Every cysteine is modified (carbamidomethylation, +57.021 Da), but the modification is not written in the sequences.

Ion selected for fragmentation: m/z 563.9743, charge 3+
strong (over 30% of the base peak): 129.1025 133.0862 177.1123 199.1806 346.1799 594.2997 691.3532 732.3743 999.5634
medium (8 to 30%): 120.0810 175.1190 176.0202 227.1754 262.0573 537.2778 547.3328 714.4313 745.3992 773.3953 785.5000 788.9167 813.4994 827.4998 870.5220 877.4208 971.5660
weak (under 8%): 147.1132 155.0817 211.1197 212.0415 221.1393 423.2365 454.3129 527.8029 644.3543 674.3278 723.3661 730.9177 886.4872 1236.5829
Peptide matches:
1. IIARPYVGEPGNFTR: 99%
Theoretical neutral mass: 1688.8998 Da
Precursor mass error: +0.7 ppm
Share of listed intensity explained: 65%
Backbone bonds with an ion: 11 of 14
Species: Staphylococcus aureus
Precursor neutral mass: 1688.901 Da
Explained peaks:
691.3532 y6
732.3743 y13²⁺
346.1799 y6²⁺
199.1806 a2
594.2997 y5
999.5634 b9
870.5220 b8
788.9167 y14²⁺
971.5660 a9
877.4208 y8
714.4313 b6
120.0810 F immonium
537.2778 y4
813.4994 b7
175.1190 y1
227.1754 b2
785.5000 a7
423.2365 y3
454.3129 b4
155.0817 internal-PG
723.3661 y13-H2O²⁺
674.3278 y6-NH3

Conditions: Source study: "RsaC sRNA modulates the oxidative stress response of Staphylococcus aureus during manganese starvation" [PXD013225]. Source species: Staphylococcus aureus. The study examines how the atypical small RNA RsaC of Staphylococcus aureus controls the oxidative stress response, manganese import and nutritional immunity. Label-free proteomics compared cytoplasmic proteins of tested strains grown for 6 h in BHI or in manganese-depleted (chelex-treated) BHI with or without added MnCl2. Sample conditions: material: cytoplasmic proteins; method: label-free nanoLC-MS/MS. For digestion, trypsin was used.